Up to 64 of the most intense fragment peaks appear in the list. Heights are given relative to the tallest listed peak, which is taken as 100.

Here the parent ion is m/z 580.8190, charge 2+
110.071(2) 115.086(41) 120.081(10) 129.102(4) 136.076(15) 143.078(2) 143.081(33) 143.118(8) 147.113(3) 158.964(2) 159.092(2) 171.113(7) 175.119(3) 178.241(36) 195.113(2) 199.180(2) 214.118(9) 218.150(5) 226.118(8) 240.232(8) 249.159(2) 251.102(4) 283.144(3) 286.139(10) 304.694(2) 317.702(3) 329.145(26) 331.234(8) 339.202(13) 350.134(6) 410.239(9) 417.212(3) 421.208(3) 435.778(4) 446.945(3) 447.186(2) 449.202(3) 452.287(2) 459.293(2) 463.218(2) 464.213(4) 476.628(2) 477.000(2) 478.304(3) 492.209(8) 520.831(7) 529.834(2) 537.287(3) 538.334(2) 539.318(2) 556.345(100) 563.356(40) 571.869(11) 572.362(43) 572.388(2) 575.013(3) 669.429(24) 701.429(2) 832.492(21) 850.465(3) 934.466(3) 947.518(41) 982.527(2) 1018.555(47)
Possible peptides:
1) [Carbamyl]-VADYIPQLAK | fairly high
Mods: carbamylation on the N-terminus; Calculated monoisotopic mass: 1159.6237 Da; Precursor error: -0.2 ppm; Matched intensity: 63%; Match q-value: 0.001; Residues whose order the peaks leave open: none
Ions assigned: a1 at 115.086, y1-H2O at 129.102, imm(Y) at 136.076, b1 at 143.081, y1 at 147.113, b2 at 214.118, y2 at 218.150, internal PQ at 226.118, b3 at 329.145, y3 at 331.234, internal IPQ at 339.202, internal ADY at 350.134, internal PQLA at 410.239, internal IPQL at 452.287, y4 at 459.293, internal ADYI at 463.218, a4 at 464.213, b4 at 492.209, y5-NH3 at 539.318, y5 at 556.345, y6 at 669.429, y7 at 832.492, y8 at 947.518, y9 at 1018.555

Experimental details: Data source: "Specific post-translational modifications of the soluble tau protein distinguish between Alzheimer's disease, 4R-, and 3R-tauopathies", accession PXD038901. Taxonomy: Homo sapiens. Conditions of this sample: material: post mortem brain cortex. The enzyme used for digestion was trypsin. Fragmentation by HCD; spectra measured on Orbitrap Fusion Lumos.